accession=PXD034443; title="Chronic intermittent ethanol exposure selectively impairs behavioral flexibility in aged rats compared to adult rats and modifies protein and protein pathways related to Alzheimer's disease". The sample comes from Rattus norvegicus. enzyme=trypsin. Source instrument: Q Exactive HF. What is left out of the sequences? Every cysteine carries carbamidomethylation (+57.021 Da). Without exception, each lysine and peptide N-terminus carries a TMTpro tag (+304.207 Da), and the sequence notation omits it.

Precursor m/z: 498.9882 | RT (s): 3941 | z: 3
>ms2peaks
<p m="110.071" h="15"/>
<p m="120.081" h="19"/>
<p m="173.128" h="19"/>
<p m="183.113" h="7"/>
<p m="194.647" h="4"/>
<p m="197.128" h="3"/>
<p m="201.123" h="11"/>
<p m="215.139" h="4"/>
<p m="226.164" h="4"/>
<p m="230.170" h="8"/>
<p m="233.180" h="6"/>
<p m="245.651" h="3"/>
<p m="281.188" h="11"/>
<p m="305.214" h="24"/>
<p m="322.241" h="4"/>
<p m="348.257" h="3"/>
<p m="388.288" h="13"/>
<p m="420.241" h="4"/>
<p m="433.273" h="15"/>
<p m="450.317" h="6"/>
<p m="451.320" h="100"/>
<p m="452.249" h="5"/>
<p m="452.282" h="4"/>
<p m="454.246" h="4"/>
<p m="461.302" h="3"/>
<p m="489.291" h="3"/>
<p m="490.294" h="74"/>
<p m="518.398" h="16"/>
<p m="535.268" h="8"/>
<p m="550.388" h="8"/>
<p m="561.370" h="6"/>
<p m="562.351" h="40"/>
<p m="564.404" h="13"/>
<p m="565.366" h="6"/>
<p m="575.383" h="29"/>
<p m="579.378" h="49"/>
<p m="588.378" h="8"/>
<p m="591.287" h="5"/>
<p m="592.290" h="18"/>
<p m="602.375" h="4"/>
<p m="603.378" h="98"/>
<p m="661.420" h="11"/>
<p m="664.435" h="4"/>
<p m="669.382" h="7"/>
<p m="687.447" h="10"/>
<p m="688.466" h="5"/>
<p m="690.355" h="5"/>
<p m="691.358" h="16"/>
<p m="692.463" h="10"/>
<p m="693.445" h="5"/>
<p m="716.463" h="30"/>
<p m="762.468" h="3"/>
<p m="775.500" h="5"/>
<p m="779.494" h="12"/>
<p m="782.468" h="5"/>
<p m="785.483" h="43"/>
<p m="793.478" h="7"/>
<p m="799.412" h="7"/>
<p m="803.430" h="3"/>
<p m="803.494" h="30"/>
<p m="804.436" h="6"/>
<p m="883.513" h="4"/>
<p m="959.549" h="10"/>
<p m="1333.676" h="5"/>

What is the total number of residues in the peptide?
Residues: 8.

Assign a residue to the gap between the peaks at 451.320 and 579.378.
The separation is 128.058, consistent with glutamine (Q) at residue mass 128.059.

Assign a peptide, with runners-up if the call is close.
QGLLSLQK
Conf.: secure, 99%

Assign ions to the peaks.
int LS-CO (173.128) | int LS-H2O (183.113) | int LS (201.123) | y1++ (226.164) | whole tag (305.214) | b1 (433.273) | y1 (451.320) | b2 (490.294) | y2-H2O (561.370) | y2-NH3 (562.351) | a3 (575.383) | y2 (579.378) | b3 (603.378) | a4 (688.466) | y3 (692.463) | b4 (716.463) | y4-NH3 (762.468) | a5 (775.500) | y4 (779.494) | b5-H2O (785.483) | b5 (803.494)